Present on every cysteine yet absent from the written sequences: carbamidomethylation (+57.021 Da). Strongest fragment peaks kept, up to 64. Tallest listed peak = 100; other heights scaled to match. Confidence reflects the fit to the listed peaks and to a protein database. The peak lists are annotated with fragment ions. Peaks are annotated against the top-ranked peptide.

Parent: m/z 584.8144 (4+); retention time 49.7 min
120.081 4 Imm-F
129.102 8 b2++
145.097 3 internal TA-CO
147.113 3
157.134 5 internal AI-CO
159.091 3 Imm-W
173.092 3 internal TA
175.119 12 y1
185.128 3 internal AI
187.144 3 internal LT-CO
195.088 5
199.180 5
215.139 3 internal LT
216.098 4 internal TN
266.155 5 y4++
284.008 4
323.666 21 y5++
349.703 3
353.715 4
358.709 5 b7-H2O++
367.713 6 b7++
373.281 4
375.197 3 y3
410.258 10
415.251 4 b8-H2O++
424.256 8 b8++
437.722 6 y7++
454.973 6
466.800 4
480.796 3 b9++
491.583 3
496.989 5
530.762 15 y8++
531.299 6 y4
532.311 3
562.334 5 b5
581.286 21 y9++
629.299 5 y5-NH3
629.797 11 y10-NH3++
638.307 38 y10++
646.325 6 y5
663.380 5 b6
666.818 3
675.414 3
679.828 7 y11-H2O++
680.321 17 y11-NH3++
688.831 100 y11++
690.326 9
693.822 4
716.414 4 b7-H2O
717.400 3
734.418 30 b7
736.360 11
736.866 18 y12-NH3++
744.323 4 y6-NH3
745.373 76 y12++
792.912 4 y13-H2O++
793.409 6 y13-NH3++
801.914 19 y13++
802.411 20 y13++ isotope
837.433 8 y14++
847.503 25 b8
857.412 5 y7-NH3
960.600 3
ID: KKGFTTAILTNTWLDDRAER [99%]
Modified residues: none
Chemical formula: C103H166N30O32
Explained intensity: 85%
Cleavages seen: 14 of 19
Neutral mass: 2335.228 Da

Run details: Sample organism: Homo sapiens. Digest: trypsin. Fragmentation was carried out by HCD.